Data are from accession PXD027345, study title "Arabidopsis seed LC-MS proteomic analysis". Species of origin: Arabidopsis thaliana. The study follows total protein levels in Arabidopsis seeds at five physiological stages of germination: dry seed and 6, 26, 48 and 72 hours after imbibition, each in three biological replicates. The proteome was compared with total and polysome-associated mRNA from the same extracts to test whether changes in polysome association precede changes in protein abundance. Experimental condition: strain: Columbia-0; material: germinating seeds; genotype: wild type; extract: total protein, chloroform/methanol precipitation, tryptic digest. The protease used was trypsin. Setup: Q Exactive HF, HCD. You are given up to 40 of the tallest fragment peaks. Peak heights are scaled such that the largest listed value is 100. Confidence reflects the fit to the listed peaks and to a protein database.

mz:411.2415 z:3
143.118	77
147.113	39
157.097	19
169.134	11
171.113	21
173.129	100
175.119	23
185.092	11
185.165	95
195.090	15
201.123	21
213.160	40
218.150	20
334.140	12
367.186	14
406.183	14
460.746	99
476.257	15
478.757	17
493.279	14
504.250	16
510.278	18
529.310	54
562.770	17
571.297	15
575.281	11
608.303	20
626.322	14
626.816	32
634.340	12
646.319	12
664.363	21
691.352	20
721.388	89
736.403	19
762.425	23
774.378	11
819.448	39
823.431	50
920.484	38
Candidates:
  VIVPSKDFAQK (fairly confident, 95%)
Monoisotopic mass: 1230.6972 Da
Error: +4.4 ppm
Share of listed intensity explained: 39%
Fragment ions:
143.118	77 ?
147.113	39 y1
157.097	19 ?
169.134	11 ?
171.113	21 ?
173.129	100 ?
175.119	23 ?
185.092	11 ?
185.165	95 a2
195.090	15 ?
201.123	21 ?
213.160	40 b2
218.150	20 ?
334.140	12 int. DFA
367.186	14 ?
406.183	14 ?
460.746	99 y8(2+)
476.257	15 ?
478.757	17 ?
493.279	14 y4
504.250	16 ?
510.278	18 y9(2+)
529.310	54 ?
562.770	17 ?
571.297	15 ?
575.281	11 int. PSKDF
608.303	20 y5
626.322	14 ?
626.816	32 ?
634.340	12 ?
646.319	12 int. PSKDFA
664.363	21 ?
691.352	20 ?
721.388	89 ?
736.403	19 y6
762.425	23 ?
774.378	11 ?
819.448	39 ?
823.431	50 y7
920.484	38 y8